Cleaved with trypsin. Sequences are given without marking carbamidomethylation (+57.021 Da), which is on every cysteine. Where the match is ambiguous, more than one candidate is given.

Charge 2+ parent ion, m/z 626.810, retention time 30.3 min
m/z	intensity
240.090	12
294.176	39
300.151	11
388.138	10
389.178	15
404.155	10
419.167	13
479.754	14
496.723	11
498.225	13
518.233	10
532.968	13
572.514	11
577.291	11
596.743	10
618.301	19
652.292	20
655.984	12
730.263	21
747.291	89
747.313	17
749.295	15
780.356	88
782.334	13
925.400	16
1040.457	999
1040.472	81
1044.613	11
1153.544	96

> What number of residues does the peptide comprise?
It contains 10 residues.

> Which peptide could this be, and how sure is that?
VLPYQQDDFK - confident, 99%

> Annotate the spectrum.
294.176: y2+ +FK | 652.292: y5+ +QDD | 780.356: y6+ +Q | 1040.472: y8+ +PY | 1153.544: y9+ +L | 577.291: y9++ | 925.400: y7-H2O+ | 618.301: precursor-NH3++ | 747.291: int. PYQQDD

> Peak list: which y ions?
y2, y5, y6, y8 and y9.